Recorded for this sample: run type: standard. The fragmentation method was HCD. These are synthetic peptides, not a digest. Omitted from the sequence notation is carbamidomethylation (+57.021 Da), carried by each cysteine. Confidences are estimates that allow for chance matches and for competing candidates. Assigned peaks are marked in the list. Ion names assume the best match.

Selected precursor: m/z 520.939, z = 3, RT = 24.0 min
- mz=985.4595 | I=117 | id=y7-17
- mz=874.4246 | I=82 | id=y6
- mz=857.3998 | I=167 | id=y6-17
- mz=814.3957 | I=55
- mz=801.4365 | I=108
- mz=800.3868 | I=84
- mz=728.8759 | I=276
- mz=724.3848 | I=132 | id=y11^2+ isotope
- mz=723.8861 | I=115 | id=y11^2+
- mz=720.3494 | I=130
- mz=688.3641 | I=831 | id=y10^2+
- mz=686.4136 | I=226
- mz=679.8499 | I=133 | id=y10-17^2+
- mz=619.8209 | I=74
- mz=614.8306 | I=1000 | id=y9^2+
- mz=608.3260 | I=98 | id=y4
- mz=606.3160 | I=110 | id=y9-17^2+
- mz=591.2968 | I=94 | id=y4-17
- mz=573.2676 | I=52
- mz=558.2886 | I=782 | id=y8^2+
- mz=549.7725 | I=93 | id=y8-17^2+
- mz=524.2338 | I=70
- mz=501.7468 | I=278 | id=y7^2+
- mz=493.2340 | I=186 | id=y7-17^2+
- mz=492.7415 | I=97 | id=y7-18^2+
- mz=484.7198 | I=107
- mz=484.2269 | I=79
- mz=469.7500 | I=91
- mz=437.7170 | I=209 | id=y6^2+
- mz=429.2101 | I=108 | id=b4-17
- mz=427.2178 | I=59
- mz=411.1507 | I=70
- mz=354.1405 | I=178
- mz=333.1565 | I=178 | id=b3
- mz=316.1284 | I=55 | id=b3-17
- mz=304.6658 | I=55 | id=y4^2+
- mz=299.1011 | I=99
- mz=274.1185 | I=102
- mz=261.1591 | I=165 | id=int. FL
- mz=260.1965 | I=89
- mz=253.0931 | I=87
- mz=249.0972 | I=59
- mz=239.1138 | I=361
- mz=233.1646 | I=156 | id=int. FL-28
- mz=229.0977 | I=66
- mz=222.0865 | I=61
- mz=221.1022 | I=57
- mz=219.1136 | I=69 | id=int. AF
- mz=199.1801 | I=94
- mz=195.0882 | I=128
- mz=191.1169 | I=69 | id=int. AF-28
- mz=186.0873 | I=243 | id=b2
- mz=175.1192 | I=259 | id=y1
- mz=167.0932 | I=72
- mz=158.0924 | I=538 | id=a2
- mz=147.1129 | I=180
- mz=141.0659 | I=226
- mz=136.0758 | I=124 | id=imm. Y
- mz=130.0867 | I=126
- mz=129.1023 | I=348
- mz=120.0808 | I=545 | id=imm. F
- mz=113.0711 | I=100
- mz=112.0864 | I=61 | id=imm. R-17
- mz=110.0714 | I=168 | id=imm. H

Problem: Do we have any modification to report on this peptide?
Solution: Negative.

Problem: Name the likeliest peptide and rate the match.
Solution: NAFLIQHENRYR
P(correct): 0.99

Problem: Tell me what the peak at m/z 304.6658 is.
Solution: m/z 304.6658 is y4^2+: the last 4 residues (NRYR), charge 2+.

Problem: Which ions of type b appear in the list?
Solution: b2 and b3.

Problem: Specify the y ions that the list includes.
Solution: y1, y4, y6, y7, y8, y9, y10 and y11.

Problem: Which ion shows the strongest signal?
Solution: The peak at m/z 614.8306 is the ion y9^2+, which here means the last 9 residues (LIQHENRYR), charge 2+.